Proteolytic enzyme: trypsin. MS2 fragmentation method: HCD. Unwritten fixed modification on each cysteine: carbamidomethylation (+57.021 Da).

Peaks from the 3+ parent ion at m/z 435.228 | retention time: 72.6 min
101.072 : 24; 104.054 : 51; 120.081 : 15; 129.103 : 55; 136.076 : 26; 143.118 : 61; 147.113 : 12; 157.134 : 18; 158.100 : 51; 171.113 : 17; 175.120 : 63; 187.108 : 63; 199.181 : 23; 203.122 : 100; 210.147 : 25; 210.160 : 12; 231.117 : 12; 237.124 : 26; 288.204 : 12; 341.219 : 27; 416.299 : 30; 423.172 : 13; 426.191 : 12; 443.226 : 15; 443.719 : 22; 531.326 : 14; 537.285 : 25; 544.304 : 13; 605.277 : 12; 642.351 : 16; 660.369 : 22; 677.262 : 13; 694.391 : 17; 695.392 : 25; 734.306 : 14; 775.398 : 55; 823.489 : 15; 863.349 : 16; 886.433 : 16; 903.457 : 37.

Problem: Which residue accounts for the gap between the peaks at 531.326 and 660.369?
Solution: The gap amounts to 129.043; the matching residue is glutamate (E) at residue mass 129.043.

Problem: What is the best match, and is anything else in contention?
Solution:
1) MVGLQDEDKIR | 99%

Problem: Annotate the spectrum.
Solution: 203.12 = a2, 175.12 = y1, 143.12 = int(GL-CO), 775.40 = y6, 104.05 = imm M, 903.46 = y7, 416.30 = y3, 537.29 = y9++, 101.07 = imm Q, 443.72 = y7-NH3++, 660.37 = y5, 171.11 = int(GL), 886.43 = y7-NH3, 443.23 = y7-H2O++, 531.33 = y4, 288.20 = y2, 231.12 = b2